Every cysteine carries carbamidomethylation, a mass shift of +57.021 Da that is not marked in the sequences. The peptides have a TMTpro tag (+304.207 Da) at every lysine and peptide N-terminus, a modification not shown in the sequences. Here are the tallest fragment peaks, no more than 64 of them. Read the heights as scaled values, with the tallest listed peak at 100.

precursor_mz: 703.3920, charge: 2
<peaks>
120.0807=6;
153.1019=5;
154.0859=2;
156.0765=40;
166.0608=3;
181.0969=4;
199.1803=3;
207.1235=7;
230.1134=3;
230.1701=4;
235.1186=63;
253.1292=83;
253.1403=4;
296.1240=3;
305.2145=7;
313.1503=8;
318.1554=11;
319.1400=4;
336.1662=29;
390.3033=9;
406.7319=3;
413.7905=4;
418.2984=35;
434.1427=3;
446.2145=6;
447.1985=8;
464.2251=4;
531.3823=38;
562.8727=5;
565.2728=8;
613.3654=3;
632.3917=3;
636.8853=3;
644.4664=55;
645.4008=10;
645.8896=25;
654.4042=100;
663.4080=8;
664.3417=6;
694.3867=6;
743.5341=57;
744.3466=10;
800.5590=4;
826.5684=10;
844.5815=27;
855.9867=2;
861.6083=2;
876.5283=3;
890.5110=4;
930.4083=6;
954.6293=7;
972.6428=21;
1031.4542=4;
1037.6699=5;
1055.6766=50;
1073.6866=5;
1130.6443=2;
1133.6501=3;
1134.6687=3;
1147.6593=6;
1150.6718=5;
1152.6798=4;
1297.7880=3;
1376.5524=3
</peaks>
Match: ILIVTQT(+79.97)PH (prob. 99%)
Mods: phosphorylation on T7; Calculated mass: 1404.7703 Da; Precursor mass error: -0.6 ppm; Intensity explained: 76%; Cleavages seen: 8 of 8; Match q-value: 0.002; Protein match: La-related protein 1 (LARP1, Q6PKG0); Termini: one end was not made by the enzyme
Fragment ions: 654.4042: prec-H3PO4²⁺, 253.1292: y2, 235.1186: y2-H2O, 743.5341: b4, 644.4664: b3, 1055.6766: b7-H3PO4, 156.0765: y1, 531.3823: b2, 418.2984: b1, 336.1662: y3-H3PO4, 844.5815: b5, 972.6428: b6, 826.5684: b5-H2O, 390.3033: a1, 565.2728: y5-H3PO4, 954.6293: b6-H2O, 305.2145: tag ion, 664.3417: y6-H3PO4, 694.3867: prec-H2O²⁺, 890.5110: y8-H3PO4, 464.2251: y4-H3PO4, 434.1427: y3, 230.1134: internal TQ

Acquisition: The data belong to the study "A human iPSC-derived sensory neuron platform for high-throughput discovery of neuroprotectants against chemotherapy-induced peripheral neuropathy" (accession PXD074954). organism=Homo sapiens. Conditions of this sample: run type: fraction series; extract: Fe-NTA phosphopeptide enrichment; fraction: 11. The proteins underwent trypsin digestion. The mass spectrometer used was Orbitrap Ascend, with HCD as the fragmentation method.